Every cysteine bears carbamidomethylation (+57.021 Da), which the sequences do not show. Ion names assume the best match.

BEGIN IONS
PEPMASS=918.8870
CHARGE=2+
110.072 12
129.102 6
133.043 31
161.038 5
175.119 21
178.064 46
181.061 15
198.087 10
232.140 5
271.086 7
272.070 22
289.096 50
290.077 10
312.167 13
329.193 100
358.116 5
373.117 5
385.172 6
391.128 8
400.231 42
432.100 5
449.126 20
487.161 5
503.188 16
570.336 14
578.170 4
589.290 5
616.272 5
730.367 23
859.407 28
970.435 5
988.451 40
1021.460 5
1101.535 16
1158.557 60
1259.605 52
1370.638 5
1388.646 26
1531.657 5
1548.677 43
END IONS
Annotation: 175.12 [y1 +R]; 232.14 [y2 +G]; 329.19 [y3 +P]; 400.23 [y4 +A]; 570.34 [y6 +GL]; 730.37 [y7 +C]; 859.41 [y8 +E]; 988.45 [y9 +E]; 1101.54 [y10 +L]; 1158.56 [y11 +G]; 1259.61 [y12 +T]; 1388.65 [y13 +E]; 1548.68 [y14 +C]; 289.10 [b2 +CQ]; 449.13 [b3 +C]; 578.17 [b4 +E]; 312.17 [y3-NH3]; 970.44 [y9-H2O]; 1370.64 [y13-H2O]; 1531.66 [y14-NH3]; 271.09 [b2-H2O]; 272.07 [b2-NH3]; 432.10 [b3-NH3]; 133.04 [a1]; 373.12 [int(CET-H2O)]; 391.13 [int(CET)]
Hits:
* CQCETGLEECGLAPGR, 99%
Matched intensity: 81% | Bonds covered: 13 of 15 | Residues whose order the peaks leave open: C1-Q2, G11-L12

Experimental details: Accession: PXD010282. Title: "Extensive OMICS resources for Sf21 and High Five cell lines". Organisms in this study: Spodoptera frugiperda and Trichoplusia ni. Conditions of this sample: strain: Sf21; material: cells; extract: tryptic peptides, high pH reversed-phase prefractionated; method: MaxQuant Andromeda peak list, HCD FTMS. Protease used: trypsin. The peak lists were processed by MaxQuant, which moves fragments of known charge to their 1+ m/z.